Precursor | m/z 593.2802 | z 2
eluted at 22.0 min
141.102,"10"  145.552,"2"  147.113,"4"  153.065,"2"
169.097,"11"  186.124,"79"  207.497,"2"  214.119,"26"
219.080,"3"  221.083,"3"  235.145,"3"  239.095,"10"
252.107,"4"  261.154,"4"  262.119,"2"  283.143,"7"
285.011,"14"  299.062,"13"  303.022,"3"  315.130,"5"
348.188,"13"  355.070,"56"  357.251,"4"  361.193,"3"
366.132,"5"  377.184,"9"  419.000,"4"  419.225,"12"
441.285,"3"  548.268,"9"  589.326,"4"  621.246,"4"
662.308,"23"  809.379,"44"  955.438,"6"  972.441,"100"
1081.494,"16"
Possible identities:
- NVYFNEASGGK | confident, 99%
Chemical formula: C52H76N14O18
Mass error: -0.3 ppm
From protein: Tubulin beta-9 chain (TUBB9, P29517)
Location: 48-58
Peptide ends: one end was not made by the enzyme
Explained peaks: 972.44 -> y9, 186.12 -> a2, 809.38 -> y8, 214.12 -> b2, 662.31 -> y7, 348.19 -> y4, 419.23 -> y5, 548.27 -> y6, 377.18 -> b3, 315.13 -> int. NEA, 261.15 -> y3, 147.11 -> y1, 262.12 -> int. FN

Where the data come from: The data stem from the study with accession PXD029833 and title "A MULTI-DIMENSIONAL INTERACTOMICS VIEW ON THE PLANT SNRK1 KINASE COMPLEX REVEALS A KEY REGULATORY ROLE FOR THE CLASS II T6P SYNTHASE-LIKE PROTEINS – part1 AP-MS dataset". The sample was prepared from Arabidopsis thaliana. Protease used: trypsin.